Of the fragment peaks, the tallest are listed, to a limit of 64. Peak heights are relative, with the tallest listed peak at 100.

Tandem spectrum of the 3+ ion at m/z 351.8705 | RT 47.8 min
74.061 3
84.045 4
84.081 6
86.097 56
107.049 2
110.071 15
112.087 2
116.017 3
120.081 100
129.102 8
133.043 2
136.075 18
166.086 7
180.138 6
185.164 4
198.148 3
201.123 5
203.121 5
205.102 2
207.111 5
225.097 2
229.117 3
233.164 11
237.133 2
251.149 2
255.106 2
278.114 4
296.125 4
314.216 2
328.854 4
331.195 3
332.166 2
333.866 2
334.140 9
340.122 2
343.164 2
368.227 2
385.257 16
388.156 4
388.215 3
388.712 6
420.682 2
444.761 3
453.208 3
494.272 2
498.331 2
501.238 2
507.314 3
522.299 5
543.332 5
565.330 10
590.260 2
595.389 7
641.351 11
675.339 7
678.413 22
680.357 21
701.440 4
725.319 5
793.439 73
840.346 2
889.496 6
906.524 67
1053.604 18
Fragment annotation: {"86.10": "L/I immonium", "110.07": "H immonium", "112.09": "R-NH3 immonium", "120.08": "F immonium", "201.12": "int(ID-CO)", "229.12": "int(ID)", "233.16": "a(2)", "331.20": "y(5)-NH3(2+)", "368.23": "y(3)-NH3", "385.26": "y(3)", "388.22": "y(6)-H2O(2+)", "388.71": "y(6)-NH3(2+)", "444.76": "y(7)-H2O(2+)", "678.41": "y(5)", "793.44": "y(6)", "889.50": "y(7)-NH3", "906.52": "y(7)"}
Top candidate: FIDRHPRL
Assignment confidence: 95%
Close rivals: none found
Elemental formula: C48H76N16O11
Calculated monoisotopic mass: 1052.5879 Da
Mass error: +1.6 ppm
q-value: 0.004
Source protein: PAS domain-containing serine/threonine-protein kinase (PASK, Q96RG2)
Species: Homo sapiens
Observed mass: 1052.590 Da

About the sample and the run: Taxon: Homo sapiens. Sample conditions: extract: MHC class I immunoprecipitated peptides. The peptides were measured without protease digestion. Measured on orbitrap.